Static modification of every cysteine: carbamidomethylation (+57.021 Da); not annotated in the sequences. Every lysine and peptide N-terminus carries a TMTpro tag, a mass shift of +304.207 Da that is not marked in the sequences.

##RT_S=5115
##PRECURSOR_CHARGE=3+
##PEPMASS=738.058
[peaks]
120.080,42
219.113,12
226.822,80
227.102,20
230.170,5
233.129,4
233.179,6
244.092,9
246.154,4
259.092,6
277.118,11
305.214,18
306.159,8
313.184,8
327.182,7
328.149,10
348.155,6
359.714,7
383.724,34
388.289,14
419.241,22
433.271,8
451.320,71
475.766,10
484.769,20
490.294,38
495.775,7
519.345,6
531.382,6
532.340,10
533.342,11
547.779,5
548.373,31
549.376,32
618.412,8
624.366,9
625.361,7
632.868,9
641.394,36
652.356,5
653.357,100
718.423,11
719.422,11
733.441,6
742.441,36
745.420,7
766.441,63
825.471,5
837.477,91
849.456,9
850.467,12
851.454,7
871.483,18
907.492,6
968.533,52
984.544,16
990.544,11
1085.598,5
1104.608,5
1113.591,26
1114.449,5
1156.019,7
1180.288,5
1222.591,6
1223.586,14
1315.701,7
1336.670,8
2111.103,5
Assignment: NAYIAFEMPETW(kyn)K (strong, 90%)
Modified residues: oxidation to kynurenine on W12
Formula: C90[13C]14H156N18[15N]4O28S
Matched intensity: 59%
Cleavages seen: 11 of 12
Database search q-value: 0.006
Taxon: Bdellovibrio bacteriovorus
Precursor neutral mass: 2211.152 Da
Order taken from the database: N1-A2
Ion assignments: y1 at 451.320 | y2 at 641.394 | y3 at 742.441 | y4 at 871.483 | y5 at 968.533 | y5^2+ at 484.769 | b2 at 490.294 | b3 at 653.357 | b4 at 766.441 | b5 at 837.477 | b6 at 984.544 | b7 at 1113.591 | y2-NH3 at 624.366 | y5-H2O^2+ at 475.766 | a3 at 625.361 | a7 at 1085.598 | internal AF at 219.113 | internal PE at 227.102 | internal FE at 277.118 | internal PET at 328.149 | internal AFE at 348.155 | imm. F at 120.080 | intact tag at 305.214

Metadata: The proteins were cleaved with trypsin. Data were collected on Orbitrap Fusion Lumos.